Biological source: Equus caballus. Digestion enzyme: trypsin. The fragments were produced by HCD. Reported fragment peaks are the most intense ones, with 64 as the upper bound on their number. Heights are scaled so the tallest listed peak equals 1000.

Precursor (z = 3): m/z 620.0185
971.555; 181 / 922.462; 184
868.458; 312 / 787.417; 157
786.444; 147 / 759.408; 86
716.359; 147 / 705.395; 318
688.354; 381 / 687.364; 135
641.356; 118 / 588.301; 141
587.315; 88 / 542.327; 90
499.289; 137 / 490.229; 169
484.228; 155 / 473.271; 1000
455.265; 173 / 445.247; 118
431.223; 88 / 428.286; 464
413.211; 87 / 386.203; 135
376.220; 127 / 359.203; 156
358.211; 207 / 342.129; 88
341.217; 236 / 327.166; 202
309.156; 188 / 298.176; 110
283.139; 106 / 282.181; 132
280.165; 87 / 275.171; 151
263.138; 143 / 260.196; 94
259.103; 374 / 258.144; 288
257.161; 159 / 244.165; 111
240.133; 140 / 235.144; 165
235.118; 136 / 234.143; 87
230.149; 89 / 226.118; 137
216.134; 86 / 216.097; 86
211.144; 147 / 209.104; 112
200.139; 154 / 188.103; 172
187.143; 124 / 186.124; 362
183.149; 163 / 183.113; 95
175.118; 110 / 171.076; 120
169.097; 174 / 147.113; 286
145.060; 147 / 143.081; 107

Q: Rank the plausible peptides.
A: NTKSPLFVGKVVDPTQK
Match probability: 0.99

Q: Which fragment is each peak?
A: 147.11 -> y1, 188.10 -> a2, 216.10 -> b2, 257.16 -> y2-H2O, 258.14 -> y2-NH3, 275.17 -> y2, 280.17 -> SPL-H2O internal, 298.18 -> SPL internal, 327.17 -> b3-NH3, 358.21 -> y3-H2O, 376.22 -> y3, 386.20 -> b7-NH3^2, 413.21 -> b4-H2O, 431.22 -> b4, 445.25 -> SPLF internal, 455.27 -> y4-H2O, 473.27 -> y4, 588.30 -> y5, 641.36 -> b6, 687.36 -> y6, 786.44 -> y7, 971.56 -> y9

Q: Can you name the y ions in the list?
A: y1, y2, y3, y4, y5, y6, y7 and y9.

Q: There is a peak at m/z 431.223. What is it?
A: The peak at m/z 431.223 is assigned to b4, which represents the first 4 residues (NTKS), charge 1+.

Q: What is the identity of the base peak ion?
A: The peak at m/z 473.271 is y4: the last 4 residues (PTQK), charge 1+.

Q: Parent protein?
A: Alpha-1-antiproteinase 2 (P38029), residues 405 to 421; the same sequence is also encoded elsewhere (other genes: 14).